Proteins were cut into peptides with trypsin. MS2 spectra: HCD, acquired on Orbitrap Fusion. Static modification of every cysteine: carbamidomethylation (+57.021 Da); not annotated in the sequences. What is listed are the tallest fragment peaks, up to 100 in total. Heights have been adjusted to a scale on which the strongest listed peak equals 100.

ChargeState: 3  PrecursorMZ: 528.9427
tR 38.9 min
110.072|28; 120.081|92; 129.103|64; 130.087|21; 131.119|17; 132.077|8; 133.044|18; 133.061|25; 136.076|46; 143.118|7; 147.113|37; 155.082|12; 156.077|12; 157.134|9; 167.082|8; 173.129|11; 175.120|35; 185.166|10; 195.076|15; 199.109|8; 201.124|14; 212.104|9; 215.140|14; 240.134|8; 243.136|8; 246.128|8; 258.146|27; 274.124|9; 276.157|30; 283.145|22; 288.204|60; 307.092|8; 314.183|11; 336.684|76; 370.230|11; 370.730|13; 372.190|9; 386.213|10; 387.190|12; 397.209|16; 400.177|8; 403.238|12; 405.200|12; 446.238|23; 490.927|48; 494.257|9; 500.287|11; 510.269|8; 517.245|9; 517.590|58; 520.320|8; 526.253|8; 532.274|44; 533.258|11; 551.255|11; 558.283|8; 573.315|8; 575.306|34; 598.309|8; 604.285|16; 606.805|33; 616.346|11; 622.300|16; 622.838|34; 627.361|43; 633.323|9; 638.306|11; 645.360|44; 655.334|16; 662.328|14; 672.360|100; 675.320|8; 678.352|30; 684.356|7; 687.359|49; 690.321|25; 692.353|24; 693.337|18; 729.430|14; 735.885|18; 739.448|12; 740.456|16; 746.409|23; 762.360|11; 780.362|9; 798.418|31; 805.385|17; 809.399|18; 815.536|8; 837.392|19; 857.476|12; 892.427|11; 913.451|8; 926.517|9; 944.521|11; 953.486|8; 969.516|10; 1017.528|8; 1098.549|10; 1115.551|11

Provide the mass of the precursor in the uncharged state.
Computed: 1583.806 Da. Method: (m/z − 1.00728) × 3.

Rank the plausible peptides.
NPEARPTFPGIEEK (very high, 99%)

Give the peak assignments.
immonium F = 120.081 | y1-H2O = 129.103 | y1-NH3 = 130.087 | y1 = 147.113 | b2-NH3 = 195.076 | b2 = 212.104 | y2-H2O = 258.146 | y2 = 276.157 | y6++ = 336.684 | y3-H2O = 387.190 | internal-PGIE = 397.209 | y3 = 405.200 | y13+++ = 490.927 | internal-PGIEE = 526.253 | b5-NH3 = 551.255 | y5-NH3 = 558.283 | y5 = 575.306 | y11++ = 622.838 | b12++ = 655.334 | y6 = 672.360 | y12-H2O++ = 678.352 | y12++ = 687.359 | y13++ = 735.885 | b8 = 913.451 | y9 = 1017.528